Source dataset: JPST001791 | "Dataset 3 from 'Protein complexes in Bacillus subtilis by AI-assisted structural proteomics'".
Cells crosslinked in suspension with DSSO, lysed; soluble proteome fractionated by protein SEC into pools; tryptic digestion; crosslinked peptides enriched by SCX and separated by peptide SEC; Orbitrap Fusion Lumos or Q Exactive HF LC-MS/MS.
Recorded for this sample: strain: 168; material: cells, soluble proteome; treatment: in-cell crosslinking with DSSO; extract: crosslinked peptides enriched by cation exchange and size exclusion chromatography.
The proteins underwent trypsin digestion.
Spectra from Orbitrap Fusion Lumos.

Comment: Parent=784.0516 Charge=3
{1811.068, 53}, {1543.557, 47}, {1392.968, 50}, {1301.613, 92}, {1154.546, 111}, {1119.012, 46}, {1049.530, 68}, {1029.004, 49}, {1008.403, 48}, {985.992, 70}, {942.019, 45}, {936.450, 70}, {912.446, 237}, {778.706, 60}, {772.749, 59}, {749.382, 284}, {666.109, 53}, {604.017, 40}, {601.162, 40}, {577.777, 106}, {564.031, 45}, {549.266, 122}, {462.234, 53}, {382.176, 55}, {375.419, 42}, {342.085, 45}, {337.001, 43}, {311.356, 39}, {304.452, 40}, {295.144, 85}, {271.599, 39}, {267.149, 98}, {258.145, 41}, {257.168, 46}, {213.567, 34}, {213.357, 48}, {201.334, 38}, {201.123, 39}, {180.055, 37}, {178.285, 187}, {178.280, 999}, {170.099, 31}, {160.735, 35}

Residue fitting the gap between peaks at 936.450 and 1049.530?
gap=113.080; residue=leucine or isoleucine (L/I); residue mass=113.084

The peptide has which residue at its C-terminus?
K, that is, lysine.

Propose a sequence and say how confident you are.
FFSPINTEIFNQYSISWEK 99%

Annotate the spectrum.
ion	m/z
y2-H2O	258.145
a2	267.149
b2	295.144
b3	382.176
y3	462.234
y4	549.266
y9²⁺	577.777
y6	749.382
y7	912.446
b8	936.450
b9	1049.530
y9	1154.546
y10	1301.613

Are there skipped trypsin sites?
None were missed.

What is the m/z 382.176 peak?
The ion b3 accounts for m/z 382.176: the first 3 residues (FFS), charge 1+.